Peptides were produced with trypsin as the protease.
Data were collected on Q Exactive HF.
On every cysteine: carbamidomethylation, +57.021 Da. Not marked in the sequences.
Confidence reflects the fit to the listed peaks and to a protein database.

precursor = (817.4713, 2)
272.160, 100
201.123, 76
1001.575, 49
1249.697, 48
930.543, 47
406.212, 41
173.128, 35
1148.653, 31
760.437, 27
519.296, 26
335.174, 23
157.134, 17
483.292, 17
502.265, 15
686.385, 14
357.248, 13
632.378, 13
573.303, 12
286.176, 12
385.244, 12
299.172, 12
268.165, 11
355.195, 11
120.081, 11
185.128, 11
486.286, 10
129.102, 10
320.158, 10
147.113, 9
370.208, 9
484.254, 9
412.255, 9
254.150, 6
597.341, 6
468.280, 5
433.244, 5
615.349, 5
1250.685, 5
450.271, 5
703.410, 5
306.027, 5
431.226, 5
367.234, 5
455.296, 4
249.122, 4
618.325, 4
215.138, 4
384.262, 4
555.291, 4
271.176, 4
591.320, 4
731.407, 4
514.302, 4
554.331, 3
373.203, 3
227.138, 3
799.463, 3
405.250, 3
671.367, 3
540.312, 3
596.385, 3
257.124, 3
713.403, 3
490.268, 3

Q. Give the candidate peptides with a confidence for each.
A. SLAITFAIGGALLAGMK
Certainty: 0.99
Competing matches: none

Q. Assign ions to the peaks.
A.
ion	m/z
b3+	272.160
b2+	201.123
y11+	1001.575
y13+	1249.697
y10+	930.543
y4+	406.212
a2+	173.128
y12+	1148.653
y8+	760.437
y5+	519.296
y3+	335.174
LA-CO internal	157.134
y5-NH3+	502.265
b7-H2O+	686.385
a4+	357.248
y6+	632.378
AIT internal	286.176
b4+	385.244
AIGG internal	299.172
AIT-H2O internal	268.165
immonium F	120.081
LA internal	185.128
b5+	486.286
y1-H2O+	129.102
TFA internal	320.158
y1+	147.113
b3-H2O+	254.150
b5-H2O+	468.280
AITF internal	433.244
b6-H2O+	615.349
y7+	703.410
b4-H2O+	367.234
TF internal	249.122
IT internal	215.138
b8-H2O+	799.463